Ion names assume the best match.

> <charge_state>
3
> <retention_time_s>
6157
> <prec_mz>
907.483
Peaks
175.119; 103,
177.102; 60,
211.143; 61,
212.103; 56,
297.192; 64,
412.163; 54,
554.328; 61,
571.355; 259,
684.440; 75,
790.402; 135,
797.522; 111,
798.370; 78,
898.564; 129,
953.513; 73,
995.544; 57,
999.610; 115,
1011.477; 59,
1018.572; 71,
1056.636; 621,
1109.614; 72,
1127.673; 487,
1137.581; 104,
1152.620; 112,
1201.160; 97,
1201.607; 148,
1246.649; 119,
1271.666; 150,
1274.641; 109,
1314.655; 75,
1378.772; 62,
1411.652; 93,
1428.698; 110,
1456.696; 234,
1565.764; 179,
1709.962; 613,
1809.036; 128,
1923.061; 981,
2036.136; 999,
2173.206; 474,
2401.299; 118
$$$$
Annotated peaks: nothing assigned
Best hit: unassigned
Observed mass: 2719.427 Da

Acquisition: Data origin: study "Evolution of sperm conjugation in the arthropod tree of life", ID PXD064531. Recorded for this sample: organism: Cuerna striata; material: spermatostyles (pooled from several males); extract: SDS-PAGE gel slice, in-gel tryptic digest; fraction: gel slice 4. The digestion used trypsin. The peptides were measured on Orbitrap Fusion Lumos.